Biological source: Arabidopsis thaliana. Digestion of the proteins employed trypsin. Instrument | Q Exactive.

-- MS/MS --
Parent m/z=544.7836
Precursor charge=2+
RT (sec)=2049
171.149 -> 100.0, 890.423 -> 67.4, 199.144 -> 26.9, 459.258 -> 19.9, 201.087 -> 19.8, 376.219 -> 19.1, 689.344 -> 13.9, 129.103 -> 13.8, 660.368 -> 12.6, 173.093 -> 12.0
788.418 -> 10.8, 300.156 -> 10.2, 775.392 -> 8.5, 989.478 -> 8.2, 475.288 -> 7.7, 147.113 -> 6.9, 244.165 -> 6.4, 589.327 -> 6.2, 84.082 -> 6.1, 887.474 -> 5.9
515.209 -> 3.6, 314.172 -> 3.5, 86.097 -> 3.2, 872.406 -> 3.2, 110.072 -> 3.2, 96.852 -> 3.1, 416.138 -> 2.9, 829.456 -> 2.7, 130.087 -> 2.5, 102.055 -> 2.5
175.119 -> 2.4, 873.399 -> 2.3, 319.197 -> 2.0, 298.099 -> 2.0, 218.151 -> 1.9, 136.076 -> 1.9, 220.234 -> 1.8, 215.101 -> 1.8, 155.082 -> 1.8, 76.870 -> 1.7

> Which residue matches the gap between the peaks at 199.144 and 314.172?
Delta = 115.028; match: aspartate (D) (residue mass 115.027).

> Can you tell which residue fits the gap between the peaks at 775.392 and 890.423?
Observed 115.031, residue mass 115.027, matched to aspartate (D).

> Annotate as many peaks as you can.
y1 +K at 147.113, y2 +A at 218.151, y3 +T at 319.197, y4 +G at 376.219, y5 +V at 475.288, y6 +N at 589.327, y7 +A at 660.368, y8 +D at 775.392, y9 +D at 890.423, y10 +V at 989.478, b2 +VV at 199.144, b3 +D at 314.172, y1-H2O at 129.103, y1-NH3 at 130.087, y9-H2O at 872.406, y9-NH3 at 873.399, a2 at 171.149, internal TA-H2O at 155.082, internal TA at 173.093, internal VD at 215.101, internal DDAN at 416.138, Imm-K-NH3 at 84.082

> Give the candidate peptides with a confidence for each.
VVDDANVGTAK
How sure: 99%

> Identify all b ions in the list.
b2 and b3.

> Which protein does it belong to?
Arogenate dehydratase/prephenate dehydratase 6, chloroplastic (ADT6, Q9SGD6), residues 349 to 359.